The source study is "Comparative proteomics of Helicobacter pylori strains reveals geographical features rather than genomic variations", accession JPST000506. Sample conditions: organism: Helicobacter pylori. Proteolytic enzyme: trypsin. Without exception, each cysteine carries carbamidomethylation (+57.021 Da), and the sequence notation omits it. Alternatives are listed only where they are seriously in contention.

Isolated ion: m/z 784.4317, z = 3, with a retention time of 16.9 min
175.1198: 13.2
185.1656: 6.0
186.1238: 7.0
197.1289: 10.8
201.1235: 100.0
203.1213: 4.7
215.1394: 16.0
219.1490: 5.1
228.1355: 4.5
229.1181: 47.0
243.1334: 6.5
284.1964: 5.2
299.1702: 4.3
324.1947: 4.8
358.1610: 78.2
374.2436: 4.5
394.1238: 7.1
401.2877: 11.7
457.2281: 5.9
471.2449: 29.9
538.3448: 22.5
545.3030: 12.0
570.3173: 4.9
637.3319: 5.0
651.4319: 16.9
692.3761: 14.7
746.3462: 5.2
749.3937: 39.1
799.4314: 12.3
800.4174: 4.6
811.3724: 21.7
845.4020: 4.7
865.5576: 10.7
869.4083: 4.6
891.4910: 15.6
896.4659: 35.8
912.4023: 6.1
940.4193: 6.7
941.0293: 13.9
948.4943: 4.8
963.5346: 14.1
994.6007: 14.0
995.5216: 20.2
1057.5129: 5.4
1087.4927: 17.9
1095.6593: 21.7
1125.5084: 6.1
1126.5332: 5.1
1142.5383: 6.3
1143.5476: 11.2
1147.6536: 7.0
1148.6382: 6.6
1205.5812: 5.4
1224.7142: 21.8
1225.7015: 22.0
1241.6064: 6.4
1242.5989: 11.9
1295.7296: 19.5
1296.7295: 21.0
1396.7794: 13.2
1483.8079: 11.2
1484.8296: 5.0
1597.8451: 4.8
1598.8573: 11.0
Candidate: DIEIVAINSTAETETLLHLIR (possible, 50%); DIEIVAINSTAETETLLHLLR (possible, 50%)
What each peak is for the leading candidate: 175.1198 y1; 197.1289 internal TL-H2O; 201.1235 a2; 215.1394 internal TL; 229.1181 b2; 243.1334 internal IE; 284.1964 internal IVA; 358.1610 b3; 374.2436 y6-NH3(2+); 401.2877 y3; 471.2449 b4; 538.3448 y4; 570.3173 b5; 651.4319 y5; 799.4314 y14(2+); 865.5576 y7; 891.4910 y16(2+); 941.0293 y17(2+); 994.6007 y8; 1095.6593 y9; 1295.7296 y11; 1296.7295 y11 iso1; 1396.7794 y12; 1483.8079 y13; 1597.8451 y14
Looks chimeric with: GVAANLEEDSVGVIVFGFGNNIK (3+, m/z 783.74): 228.1355 b3; 299.1702 b4; 545.3030 y5; 692.3761 y6; 749.3937 y7; 896.4659 y8; 1142.5383 b12; 1241.6064 b13